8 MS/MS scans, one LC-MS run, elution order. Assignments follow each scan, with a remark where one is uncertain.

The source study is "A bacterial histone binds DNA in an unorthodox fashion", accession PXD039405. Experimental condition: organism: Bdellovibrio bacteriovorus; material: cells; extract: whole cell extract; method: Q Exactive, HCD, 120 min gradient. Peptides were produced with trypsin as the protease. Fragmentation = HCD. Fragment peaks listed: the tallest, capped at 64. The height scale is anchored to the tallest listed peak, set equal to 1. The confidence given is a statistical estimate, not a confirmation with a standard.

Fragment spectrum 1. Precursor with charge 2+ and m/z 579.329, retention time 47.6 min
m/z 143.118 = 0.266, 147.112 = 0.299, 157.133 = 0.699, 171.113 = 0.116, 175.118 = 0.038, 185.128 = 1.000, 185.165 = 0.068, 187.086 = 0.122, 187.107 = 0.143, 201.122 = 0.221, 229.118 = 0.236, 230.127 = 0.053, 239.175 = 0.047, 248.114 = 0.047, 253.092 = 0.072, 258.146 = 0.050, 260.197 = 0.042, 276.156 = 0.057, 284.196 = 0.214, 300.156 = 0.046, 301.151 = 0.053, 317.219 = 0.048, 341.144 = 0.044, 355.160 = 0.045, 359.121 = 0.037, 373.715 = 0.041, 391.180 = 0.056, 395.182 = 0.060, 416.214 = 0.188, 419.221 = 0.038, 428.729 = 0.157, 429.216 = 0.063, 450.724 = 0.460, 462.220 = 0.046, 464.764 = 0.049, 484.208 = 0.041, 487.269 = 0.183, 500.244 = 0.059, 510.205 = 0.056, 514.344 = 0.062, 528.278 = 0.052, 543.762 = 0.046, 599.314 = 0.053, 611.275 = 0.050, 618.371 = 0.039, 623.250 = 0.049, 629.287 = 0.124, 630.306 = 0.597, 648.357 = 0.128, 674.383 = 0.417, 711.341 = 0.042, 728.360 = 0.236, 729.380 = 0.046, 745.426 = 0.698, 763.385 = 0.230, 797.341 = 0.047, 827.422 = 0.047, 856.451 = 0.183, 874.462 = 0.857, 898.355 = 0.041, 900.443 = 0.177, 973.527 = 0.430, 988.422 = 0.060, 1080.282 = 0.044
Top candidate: ALVEAGNK[+58.0055]AVK
Assignment confidence: fair
Other candidates: none found
Peak annotations:
  143.118 int AV-CO
  147.112 y1
  157.133 a2
  171.113 int AV
  185.128 b2
  201.122 int VE-CO
  229.118 int VE
  258.146 int K[+58.0055]A
  284.196 b3
  300.156 int VEA
  301.151 int NK[+58.0055]
  317.219 y3
  428.729 y8-H2O²⁺
  429.216 y8-NH3²⁺
  487.269 y9²⁺
  674.383 y6
  745.426 y7
  856.451 y8-H2O
  874.462 y8
  973.527 y9

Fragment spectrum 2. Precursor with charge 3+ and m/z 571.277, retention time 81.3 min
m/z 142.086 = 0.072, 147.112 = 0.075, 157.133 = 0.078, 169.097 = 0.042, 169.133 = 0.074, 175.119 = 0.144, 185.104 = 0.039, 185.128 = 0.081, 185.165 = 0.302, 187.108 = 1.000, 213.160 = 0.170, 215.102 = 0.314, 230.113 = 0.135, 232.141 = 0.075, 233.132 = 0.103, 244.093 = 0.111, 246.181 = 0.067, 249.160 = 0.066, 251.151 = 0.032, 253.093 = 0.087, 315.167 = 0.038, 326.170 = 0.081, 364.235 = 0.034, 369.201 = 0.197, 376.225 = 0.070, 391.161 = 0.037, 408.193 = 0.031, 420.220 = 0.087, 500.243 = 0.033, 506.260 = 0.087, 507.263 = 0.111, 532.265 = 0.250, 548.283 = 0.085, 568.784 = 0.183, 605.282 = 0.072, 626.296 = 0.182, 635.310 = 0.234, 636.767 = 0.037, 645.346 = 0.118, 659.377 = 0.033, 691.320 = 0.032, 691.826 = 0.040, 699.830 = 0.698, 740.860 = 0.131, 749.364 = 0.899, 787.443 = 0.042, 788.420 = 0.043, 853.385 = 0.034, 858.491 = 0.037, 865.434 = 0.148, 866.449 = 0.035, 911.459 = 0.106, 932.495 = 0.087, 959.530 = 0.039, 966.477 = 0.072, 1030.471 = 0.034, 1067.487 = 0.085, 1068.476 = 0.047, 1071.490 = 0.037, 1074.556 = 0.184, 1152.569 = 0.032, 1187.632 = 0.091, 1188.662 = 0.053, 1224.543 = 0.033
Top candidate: DVVFDRN[+0.9840]GYLYHGR
Assignment confidence: good
Other candidates: none found
Peak annotations:
  175.119 y1
  185.104 y3²⁺
  187.108 a2
  215.102 b2
  232.141 y2
  369.201 y3
  532.265 y4
  568.784 y9²⁺
  626.296 y10²⁺
  645.346 y5
  691.320 y11-NH3²⁺
  691.826 y11-NH3²⁺ isotope
  699.830 y11²⁺
  740.860 b12²⁺
  749.364 y12²⁺
  865.434 y7
  1067.487 b9

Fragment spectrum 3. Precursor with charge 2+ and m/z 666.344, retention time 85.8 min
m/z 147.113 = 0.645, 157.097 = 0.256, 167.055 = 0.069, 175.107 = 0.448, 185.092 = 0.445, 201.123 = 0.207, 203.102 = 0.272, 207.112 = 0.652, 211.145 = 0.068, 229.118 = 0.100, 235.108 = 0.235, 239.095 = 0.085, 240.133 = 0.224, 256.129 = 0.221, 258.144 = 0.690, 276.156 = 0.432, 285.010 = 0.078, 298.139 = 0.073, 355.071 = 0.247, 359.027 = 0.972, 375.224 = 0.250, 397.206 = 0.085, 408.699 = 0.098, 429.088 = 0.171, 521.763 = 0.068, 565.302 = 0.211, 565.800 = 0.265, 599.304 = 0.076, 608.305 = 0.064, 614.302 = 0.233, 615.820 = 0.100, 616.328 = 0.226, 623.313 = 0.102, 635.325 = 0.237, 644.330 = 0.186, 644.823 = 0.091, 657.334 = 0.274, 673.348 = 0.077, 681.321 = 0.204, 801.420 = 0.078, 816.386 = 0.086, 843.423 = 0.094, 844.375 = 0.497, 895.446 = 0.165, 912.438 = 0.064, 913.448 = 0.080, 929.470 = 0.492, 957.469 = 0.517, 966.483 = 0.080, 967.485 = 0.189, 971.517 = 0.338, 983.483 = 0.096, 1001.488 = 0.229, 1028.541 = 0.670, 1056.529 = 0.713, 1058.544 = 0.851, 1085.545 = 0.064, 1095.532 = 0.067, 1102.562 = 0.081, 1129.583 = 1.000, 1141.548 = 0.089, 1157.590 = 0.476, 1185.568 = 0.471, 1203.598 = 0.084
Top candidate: no confident match

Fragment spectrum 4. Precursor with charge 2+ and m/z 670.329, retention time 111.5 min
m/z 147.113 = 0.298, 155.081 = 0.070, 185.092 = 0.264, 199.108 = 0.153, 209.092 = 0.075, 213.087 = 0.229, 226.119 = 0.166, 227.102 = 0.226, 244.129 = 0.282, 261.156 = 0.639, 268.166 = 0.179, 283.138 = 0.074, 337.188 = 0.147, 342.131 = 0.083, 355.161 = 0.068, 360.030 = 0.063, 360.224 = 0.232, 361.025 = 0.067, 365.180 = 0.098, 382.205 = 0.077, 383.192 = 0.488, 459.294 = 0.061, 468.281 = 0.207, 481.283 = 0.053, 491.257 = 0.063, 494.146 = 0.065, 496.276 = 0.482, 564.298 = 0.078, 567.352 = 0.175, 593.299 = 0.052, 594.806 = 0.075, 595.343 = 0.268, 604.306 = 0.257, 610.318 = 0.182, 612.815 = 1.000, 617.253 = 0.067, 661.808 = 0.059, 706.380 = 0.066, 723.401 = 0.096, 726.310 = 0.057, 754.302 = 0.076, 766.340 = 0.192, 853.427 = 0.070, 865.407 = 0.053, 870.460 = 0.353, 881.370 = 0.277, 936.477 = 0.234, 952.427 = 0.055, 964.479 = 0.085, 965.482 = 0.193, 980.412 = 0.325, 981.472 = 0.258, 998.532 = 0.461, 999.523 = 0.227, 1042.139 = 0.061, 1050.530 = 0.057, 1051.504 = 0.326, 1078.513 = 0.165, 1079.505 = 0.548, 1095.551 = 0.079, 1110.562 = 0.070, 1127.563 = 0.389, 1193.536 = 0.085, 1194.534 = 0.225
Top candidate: DPEQFIEVVNK with a sodium ion in place of a proton (+21.982 Da) (unlocalised)
Assignment confidence: good
Other candidates: none found
Peak annotations:
  147.113 y1
  185.092 a2
  199.108 int PE-CO
  209.092 int PE-H2O
  213.087 b2
  227.102 int PE
  244.129 y2-NH3
  261.156 y2
  342.131 b3
  355.161 int PEQ
  360.224 y3
  459.294 y4
  491.257 y8-NH3²⁺
  564.298 y9²⁺
  593.299 y5-NH3
  604.306 y10-NH3²⁺
  610.318 y5
  612.815 y10²⁺
  617.253 b5
  661.808 p-NH3²⁺
  706.380 y6-NH3
  723.401 y6
  766.340 int PEQFIE[+21.9819]
  853.427 y7-NH3
  870.460 y7
  881.370 b7
  998.532 y8
  1051.504 a9
  1079.505 b9
  1110.562 y9-NH3
  1127.563 y9
  1193.536 b10

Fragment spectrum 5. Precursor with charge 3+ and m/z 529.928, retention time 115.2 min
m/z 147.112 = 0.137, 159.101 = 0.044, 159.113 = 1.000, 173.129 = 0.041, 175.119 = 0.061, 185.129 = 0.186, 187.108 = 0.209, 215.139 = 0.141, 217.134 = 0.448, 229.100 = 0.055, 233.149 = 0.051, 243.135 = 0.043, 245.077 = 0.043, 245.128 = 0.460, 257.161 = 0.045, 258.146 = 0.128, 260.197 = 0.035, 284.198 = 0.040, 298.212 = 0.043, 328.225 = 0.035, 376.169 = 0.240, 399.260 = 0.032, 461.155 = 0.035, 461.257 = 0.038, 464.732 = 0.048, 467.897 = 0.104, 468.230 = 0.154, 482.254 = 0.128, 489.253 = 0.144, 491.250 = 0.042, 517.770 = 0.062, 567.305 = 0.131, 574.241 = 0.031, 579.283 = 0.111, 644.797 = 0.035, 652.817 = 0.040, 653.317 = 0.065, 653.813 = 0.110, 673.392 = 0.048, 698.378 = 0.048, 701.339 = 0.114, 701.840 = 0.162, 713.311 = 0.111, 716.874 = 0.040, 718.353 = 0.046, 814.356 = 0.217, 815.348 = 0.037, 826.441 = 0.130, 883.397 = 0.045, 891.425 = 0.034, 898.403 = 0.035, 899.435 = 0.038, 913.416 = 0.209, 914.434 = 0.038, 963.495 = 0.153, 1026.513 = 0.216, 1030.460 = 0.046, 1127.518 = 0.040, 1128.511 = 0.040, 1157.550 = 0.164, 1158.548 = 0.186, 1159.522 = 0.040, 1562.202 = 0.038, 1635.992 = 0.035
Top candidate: SVPFMLVTAESEQK plus a sodium ion in place of a proton (+21.982 Da), site not determined
Assignment confidence: good
Other candidates: none found
Peak annotations:
  147.112 y1
  159.113 a2
  187.108 b2
  257.161 y2-H2O
  258.146 y2-NH3
  376.169 int PFM
  467.897 y12³⁺
  468.230 y12³⁺ isotope
  489.253 int PFML
  491.250 y4
  579.283 y10²⁺
  652.817 y11²⁺
  701.339 y12²⁺
  701.840 y12²⁺ isotope
  713.311 y6
  814.356 y7
  913.416 y8
  1026.513 y9
  1157.550 y10
  1158.548 y10 isotope

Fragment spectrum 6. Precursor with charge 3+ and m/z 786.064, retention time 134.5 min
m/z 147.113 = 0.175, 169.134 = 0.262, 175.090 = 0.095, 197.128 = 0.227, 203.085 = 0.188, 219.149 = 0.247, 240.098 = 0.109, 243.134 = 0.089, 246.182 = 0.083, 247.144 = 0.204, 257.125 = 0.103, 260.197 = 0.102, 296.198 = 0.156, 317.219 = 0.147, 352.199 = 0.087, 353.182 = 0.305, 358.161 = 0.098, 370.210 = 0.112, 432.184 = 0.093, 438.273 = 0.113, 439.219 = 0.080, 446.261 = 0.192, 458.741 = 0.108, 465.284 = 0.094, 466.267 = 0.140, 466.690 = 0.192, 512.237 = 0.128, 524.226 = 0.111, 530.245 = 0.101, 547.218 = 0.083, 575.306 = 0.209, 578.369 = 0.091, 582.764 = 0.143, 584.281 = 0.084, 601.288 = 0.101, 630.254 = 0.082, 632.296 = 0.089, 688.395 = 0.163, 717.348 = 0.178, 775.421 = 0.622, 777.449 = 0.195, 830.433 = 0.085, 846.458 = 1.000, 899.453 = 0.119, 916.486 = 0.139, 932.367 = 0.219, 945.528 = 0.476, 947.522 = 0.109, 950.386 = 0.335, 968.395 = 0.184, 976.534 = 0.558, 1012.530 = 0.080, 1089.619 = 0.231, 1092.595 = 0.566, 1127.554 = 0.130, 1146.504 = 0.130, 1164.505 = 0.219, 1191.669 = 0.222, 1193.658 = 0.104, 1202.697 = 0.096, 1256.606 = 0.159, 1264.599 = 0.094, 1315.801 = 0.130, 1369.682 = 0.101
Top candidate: QSFNSTESSPVVFVASIEEAVK at M+1
Assignment confidence: firm
Other candidates: none found
Peak annotations:
  147.113 y1
  169.134 int PV-CO
  197.128 int PV
  219.149 int VF-CO
  243.134 int IE
  246.182 y2
  247.144 int VF
  296.198 int PVV
  317.219 y3
  446.261 y4
  547.218 b5-NH3
  575.306 y5
  688.395 y6
  775.421 y7
  846.458 y8
  945.528 y9
  950.386 b9-H2O
  968.395 b9
  1092.595 y10
  1146.504 b11-H2O
  1191.669 y11

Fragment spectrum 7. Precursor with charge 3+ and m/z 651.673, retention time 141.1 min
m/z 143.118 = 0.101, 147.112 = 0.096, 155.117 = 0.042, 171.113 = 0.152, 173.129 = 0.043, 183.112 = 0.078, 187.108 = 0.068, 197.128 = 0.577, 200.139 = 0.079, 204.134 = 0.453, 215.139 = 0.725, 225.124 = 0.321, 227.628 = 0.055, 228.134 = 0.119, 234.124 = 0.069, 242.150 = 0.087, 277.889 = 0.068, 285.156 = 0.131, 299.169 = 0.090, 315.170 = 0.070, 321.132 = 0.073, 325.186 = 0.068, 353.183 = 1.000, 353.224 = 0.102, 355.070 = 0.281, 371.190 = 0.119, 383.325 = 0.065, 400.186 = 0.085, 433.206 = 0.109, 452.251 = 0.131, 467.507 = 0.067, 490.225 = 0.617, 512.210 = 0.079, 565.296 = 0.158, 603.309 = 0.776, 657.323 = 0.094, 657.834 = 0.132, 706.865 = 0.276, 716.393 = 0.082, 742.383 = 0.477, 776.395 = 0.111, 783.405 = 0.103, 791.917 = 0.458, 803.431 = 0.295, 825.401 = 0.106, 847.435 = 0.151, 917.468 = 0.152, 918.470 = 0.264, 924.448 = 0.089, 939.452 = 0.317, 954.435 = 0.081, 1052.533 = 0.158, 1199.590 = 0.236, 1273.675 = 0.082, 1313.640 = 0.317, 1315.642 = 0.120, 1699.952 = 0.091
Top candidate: no peptide assigned

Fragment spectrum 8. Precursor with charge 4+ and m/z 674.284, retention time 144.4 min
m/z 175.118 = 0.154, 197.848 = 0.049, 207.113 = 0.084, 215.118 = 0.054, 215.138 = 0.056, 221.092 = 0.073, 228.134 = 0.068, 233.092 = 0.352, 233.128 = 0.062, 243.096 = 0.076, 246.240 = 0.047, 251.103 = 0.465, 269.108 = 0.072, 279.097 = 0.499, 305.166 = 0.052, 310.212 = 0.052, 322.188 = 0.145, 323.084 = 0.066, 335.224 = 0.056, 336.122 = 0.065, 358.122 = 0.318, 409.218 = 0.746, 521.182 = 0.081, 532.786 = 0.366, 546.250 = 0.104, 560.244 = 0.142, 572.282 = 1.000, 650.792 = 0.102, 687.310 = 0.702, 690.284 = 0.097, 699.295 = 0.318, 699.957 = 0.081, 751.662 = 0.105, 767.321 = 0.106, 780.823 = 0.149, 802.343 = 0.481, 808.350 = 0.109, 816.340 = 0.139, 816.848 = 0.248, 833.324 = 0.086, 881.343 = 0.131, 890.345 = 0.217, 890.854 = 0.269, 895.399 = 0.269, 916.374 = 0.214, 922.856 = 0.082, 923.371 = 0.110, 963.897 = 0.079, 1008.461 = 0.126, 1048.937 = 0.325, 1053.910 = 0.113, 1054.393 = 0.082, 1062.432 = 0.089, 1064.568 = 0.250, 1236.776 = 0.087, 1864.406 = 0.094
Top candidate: YDYGVGLFPFAEYAFNDDYSFR with a calcium ion in place of two protons (+37.947 Da) (unlocalised)
Assignment confidence: good
Other candidates: none found
Peak annotations:
  175.118 y1
  221.092 int YG
  251.103 a2
  279.097 b2
  305.166 y2-NH3
  322.188 y2
  409.218 y3
  572.282 y4
  687.310 y5
  802.343 y6
  833.324 y13-NH3²⁺
  881.343 y14-H2O²⁺
  890.345 y14²⁺
  916.374 y7
  963.897 y15²⁺
  1048.937 y17²⁺